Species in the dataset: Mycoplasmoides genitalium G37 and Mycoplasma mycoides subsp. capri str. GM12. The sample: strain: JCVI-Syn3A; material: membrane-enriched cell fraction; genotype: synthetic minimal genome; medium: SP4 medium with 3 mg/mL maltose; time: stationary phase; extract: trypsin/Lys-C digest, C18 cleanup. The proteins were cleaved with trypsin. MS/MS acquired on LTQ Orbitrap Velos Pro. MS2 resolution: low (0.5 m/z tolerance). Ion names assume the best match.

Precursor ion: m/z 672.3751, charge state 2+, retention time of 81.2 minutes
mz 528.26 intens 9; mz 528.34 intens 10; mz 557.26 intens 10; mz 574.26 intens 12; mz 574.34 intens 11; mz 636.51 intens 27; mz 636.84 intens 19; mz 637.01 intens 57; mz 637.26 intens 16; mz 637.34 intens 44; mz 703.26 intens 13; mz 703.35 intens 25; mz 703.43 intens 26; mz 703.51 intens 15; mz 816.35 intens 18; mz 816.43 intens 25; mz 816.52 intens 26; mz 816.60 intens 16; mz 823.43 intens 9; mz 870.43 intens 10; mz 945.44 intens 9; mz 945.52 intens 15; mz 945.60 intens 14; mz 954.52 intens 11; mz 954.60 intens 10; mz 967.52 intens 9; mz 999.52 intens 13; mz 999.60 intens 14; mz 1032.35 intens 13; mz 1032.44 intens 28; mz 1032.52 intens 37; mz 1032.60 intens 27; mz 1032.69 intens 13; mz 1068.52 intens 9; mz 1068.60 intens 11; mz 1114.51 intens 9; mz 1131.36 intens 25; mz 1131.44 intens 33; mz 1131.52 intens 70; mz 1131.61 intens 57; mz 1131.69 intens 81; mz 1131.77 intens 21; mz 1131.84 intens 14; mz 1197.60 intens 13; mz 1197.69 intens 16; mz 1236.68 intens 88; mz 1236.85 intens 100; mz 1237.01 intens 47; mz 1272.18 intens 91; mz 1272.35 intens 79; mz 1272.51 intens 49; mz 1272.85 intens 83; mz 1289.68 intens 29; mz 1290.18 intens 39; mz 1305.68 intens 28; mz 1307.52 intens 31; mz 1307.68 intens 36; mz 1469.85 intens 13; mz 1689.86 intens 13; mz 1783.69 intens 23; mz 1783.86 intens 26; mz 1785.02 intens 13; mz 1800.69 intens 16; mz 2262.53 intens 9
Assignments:
m/z 574.26: y5
m/z 703.43: y6 +E
m/z 816.52: y7 +L
m/z 945.52: y8 +E
m/z 1032.52: y9 +S
m/z 1131.69: y10 +V
m/z 528.34: b5
m/z 1068.60: b10
m/z 1197.69: b11 +E
m/z 1114.51: y10-NH3
m/z 557.26: y5-NH3 or y10-H2O++
Peptide call: IVVSELENALEK
Confidence: strong, 90%
Mods: none
Monoisotopic mass: 1342.7344 Da
Precursor mass error: +0.9 ppm
Bonds covered: 8 of 11
Protein: DNA polymerase I (polA, A0AAE2JTK8)
Measured neutral mass: 1342.736 Da
Order taken from the database: I1-V2, N8-L10